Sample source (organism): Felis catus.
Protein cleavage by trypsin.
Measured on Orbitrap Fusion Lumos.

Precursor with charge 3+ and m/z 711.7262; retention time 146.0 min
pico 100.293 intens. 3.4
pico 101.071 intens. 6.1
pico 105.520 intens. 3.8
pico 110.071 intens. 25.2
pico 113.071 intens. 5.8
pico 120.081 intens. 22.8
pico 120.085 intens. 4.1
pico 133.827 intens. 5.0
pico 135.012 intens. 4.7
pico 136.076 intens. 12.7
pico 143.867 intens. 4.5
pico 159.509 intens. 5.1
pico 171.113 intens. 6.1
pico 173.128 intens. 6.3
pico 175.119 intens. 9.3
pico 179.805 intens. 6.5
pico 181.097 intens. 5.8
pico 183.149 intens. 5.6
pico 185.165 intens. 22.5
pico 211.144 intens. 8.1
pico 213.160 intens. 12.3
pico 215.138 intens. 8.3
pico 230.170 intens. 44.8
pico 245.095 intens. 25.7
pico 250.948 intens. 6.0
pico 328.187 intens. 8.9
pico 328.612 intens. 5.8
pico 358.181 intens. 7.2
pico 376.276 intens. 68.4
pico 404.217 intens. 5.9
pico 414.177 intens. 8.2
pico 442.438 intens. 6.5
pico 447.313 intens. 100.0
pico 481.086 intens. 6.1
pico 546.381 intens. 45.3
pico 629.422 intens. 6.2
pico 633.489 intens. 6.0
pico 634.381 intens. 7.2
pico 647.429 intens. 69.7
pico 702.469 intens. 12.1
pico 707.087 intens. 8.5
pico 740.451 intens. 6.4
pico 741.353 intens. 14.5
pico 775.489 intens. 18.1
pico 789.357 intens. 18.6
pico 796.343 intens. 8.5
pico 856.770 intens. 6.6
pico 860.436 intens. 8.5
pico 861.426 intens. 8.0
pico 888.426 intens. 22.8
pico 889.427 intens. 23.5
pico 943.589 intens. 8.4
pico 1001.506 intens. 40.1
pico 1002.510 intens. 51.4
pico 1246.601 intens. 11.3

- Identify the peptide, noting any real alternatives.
  VLDFEHFLPM(ox)LQTVAK(tmt) [fairly high]

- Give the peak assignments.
  101.07,imm. Q
110.07,imm. H
120.08,imm. F
171.11,internal-VA
183.15,internal-LP-CO
185.17,a2
211.14,internal-LP
213.16,b2
230.17,intact tag
245.10,internal-PM(ox)
328.19,b3
358.18,internal-LPM(ox)
376.28,y1
414.18,internal-FEH
447.31,y2
546.38,y3
629.42,y4-H2O
647.43,y4
741.35,b6
775.49,y5
860.44,a7
888.43,b7
889.43,b7 M+1
1001.51,b8

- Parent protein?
  Myosin light polypeptide 6 (MYL6B, A0ABI7ZUQ2), residues 148 to 163.

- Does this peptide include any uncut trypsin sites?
  No missed sites.